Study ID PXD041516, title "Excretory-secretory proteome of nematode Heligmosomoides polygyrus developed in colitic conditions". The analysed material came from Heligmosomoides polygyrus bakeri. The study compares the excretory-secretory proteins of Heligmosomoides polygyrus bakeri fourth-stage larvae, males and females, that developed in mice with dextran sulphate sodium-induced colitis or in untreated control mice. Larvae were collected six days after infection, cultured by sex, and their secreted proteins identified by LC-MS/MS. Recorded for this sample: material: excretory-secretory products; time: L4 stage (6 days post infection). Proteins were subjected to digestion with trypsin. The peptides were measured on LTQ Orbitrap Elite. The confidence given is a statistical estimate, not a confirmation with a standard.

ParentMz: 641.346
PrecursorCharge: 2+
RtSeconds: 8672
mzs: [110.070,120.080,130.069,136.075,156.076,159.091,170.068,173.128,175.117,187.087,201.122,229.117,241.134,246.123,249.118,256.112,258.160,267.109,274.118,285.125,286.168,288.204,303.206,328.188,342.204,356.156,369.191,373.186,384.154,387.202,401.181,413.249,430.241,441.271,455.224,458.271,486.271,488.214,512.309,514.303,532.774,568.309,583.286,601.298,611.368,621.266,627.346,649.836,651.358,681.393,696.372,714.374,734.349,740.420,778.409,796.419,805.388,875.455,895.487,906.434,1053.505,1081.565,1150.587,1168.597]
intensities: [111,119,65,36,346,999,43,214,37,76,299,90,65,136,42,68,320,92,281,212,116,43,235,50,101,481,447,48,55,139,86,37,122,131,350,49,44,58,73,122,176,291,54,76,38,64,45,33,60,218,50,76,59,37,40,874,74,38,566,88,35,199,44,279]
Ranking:
#1 ISWVDLLVAEH [99%]
Intensity explained: 73%
Backbone bonds with an ion: 9 of 10
Precursor neutral mass: 1280.677 Da
Specificity: one end was not made by the enzyme
Order taken from the database: A9-E10
Fragment assignments: y(1) +H at 156.076, y(3) +AE at 356.156, y(4) +V at 455.224, y(5) +L at 568.309, y(6) +L at 681.393, y(7) +D at 796.419, y(8) +V at 895.487, y(9) +W at 1081.565, y(10) +S at 1168.597, b(2) +IS at 201.122, b(3) +W at 387.202, b(4) +V at 486.271, b(5) +D at 601.298, b(6) +L at 714.374, y(2)-H2O at 267.109, y(7)-H2O at 778.409, y(10)-H2O at 1150.587, b(3)-H2O at 369.191, b(5)-H2O at 583.286, b(6)-H2O at 696.372, a(2) at 173.128, int DL at 229.117, int SW-CO at 246.123, int SW at 274.118, int VDL at 328.188, int DLL at 342.204, int SWV at 373.186, int WVD at 401.181, int VDLL at 441.271, int SWVD at 488.214, immonium H at 110.070, immonium W at 159.091